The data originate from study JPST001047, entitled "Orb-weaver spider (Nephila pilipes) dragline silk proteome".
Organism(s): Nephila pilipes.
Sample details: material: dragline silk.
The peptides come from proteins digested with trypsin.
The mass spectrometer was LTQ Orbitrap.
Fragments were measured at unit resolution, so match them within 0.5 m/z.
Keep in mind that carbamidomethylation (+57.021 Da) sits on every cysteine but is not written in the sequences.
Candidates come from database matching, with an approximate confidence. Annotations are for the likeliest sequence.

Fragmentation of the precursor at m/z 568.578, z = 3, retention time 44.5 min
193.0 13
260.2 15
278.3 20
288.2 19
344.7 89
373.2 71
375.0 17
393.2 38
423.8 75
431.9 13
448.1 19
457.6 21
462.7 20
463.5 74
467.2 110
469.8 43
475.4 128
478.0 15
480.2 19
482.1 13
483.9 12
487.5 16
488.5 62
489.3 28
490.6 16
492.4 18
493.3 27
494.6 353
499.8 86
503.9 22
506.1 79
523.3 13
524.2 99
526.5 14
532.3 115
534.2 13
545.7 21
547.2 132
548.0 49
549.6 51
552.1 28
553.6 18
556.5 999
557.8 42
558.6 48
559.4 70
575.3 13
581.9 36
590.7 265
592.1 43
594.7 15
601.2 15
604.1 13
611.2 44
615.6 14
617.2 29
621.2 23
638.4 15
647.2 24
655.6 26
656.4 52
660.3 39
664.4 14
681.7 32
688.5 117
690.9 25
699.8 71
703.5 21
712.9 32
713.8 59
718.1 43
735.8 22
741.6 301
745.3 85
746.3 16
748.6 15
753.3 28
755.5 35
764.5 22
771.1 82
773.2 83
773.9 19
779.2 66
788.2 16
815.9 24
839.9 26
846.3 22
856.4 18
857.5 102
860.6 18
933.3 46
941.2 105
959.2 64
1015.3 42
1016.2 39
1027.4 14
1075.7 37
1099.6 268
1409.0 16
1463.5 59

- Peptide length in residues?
  The peptide has 16 residues.

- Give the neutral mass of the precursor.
  1702.712 Da. Working: subtract the proton mass 1.00728 from the m/z, then multiply by 3.

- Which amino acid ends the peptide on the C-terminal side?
  Lysine [K].

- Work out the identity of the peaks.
  y11++ at 590.7 | y10++ at 547.2 | y6 at 688.5 | y9++ at 467.2 | b5 at 524.2 | y6++ at 344.7 | b10-H2O++ at 499.8 | y7 at 745.3 | y14++ at 773.2 | b7 at 771.1 | y8++ at 423.8 | y13++ at 699.8 | y7++ at 373.2 | b9 at 959.2 | b14++ at 713.8 | y12++ at 656.4 | y9 at 933.3 | b6 at 611.2 | b4 at 393.2 | b7-H2O at 753.3 | y8 at 846.3 | y7 M+1 at 746.3

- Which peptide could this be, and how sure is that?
  ASFSMSCSTGPQGQMK (firm, 99%)